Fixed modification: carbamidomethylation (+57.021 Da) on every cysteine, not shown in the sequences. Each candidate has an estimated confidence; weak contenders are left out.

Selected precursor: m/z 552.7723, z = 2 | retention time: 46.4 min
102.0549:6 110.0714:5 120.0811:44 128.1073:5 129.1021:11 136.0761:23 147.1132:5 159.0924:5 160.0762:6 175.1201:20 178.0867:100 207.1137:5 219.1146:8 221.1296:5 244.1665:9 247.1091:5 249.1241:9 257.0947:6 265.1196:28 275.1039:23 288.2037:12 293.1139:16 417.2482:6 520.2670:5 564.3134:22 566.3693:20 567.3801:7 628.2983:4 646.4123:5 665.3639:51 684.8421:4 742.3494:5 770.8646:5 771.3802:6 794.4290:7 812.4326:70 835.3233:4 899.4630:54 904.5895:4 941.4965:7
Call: [Acetyl]-YSFTFELR
ID confidence: secure
Mods: acetylation on the N-terminus; Monoisotopic mass: 1103.5288 Da; Intensity explained: 77%; Bond coverage: 7 of 7; Neutral mass: 1103.530 Da
Assignments: 102.0549 immonium E, 120.0811 immonium F, 136.0761 immonium Y, 175.1201 y1, 178.0867 a1, 221.1296 internal FT-CO, 249.1241 internal FT, 265.1196 a2, 275.1039 b2-H2O, 288.2037 y2, 293.1139 b2, 417.2482 y3, 564.3134 y4, 665.3639 y5, 794.4290 y6-H2O, 812.4326 y6, 899.4630 y7

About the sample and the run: Sample from Homo sapiens. The proteins were cleaved with trypsin. The method of fragmentation was HCD.